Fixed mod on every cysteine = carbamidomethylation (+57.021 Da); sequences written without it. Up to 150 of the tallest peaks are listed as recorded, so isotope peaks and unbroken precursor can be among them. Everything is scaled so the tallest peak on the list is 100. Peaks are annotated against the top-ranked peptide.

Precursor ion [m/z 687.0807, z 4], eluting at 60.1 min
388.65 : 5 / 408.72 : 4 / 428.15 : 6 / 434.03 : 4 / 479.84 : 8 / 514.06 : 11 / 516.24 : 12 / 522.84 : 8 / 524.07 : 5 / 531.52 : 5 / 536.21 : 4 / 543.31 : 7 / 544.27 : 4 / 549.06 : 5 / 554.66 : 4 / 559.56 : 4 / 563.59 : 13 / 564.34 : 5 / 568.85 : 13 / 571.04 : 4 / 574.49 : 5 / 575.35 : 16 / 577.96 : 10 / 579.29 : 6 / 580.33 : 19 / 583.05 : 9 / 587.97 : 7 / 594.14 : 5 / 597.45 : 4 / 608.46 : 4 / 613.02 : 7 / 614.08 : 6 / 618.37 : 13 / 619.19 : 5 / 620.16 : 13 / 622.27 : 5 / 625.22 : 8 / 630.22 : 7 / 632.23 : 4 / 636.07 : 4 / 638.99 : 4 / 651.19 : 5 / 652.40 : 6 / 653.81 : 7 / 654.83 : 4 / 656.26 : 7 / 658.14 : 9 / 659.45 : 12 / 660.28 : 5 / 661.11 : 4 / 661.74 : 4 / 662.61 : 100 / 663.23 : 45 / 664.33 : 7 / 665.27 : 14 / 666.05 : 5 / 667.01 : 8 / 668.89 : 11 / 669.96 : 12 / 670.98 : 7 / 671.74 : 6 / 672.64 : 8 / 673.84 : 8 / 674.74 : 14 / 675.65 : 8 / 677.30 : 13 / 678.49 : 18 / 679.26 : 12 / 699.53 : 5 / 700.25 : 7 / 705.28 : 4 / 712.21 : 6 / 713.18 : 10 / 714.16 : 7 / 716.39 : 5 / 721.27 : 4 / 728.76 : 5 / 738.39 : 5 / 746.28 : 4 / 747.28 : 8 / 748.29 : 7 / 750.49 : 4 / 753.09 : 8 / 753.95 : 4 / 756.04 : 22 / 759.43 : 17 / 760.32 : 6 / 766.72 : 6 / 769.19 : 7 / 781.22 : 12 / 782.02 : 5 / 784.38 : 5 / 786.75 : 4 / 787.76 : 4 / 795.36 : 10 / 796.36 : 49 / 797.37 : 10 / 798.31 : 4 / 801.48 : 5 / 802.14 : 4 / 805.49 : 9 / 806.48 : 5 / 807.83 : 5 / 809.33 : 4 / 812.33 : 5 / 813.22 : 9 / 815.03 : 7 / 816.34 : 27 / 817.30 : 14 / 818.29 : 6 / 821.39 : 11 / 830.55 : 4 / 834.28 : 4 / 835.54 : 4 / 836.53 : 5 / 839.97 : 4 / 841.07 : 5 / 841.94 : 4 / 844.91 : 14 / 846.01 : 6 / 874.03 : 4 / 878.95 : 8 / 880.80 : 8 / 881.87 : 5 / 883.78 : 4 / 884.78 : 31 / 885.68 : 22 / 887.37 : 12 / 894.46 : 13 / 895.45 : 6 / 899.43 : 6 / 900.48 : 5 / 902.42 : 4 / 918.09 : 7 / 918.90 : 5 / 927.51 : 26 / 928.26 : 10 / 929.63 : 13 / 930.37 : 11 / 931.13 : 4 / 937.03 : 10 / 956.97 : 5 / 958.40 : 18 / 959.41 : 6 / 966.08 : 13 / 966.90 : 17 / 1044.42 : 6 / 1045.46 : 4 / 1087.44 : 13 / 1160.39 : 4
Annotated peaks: -
Top hit: unassigned

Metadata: The protease here was trypsin. Ions fragmented via CID. Fragment masses are of low resolution, good to about 0.5 m/z.